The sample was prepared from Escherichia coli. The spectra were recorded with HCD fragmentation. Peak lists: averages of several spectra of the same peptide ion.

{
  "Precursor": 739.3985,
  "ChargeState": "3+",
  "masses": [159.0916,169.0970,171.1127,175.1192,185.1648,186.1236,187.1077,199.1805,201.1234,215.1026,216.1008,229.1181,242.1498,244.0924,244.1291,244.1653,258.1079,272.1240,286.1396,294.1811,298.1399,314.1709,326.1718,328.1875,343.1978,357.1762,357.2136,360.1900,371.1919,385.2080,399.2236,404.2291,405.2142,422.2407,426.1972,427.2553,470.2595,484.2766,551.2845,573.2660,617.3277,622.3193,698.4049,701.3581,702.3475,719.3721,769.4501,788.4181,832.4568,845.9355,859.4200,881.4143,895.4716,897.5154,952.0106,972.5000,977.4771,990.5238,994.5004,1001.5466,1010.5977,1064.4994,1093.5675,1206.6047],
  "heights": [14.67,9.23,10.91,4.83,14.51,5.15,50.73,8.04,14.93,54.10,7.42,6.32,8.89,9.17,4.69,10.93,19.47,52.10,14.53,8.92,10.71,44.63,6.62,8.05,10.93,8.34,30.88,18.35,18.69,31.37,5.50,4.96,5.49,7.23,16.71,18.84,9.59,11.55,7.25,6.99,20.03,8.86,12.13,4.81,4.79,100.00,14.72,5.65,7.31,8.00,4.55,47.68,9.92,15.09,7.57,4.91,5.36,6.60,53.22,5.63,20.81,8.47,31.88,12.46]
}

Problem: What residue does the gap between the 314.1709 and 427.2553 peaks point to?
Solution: Measured gap 113.0844 versus residue mass 113.0841: a match to leucine or isoleucine (L/I).

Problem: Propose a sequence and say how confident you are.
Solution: DVVLVDAGLKSESAIPAEQFK (99%)

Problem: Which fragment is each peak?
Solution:
y2+	294.18
y3+	422.24
y4+	551.28
y5+	622.32
y6+	719.37
y6++	360.19
y7+	832.46
y9+	990.52
y11+	1206.60
y15++	788.42
y16++	845.94
y17++	895.47
y18++	952.01
y19++	1001.55
b2+	215.10
b3+	314.17
b4+	427.26
y3-H2O+	404.23
y3-NH3+	405.21
y6-H2O+	701.36
y6-NH3+	702.35
a2+	187.11
int(PA)	169.10
int(GL)	171.11
int(AGL)	242.15
int(DAG)	244.09
int(EQ)	258.11
int(VDA)	286.14
int(PAE)	298.14
int(LVD)	328.19
int(DAGL)	357.18
int(LVDA)	399.22
int(PAEQ)	426.20
int(PAEQF)	573.27

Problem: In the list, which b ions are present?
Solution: b2, b3 and b4.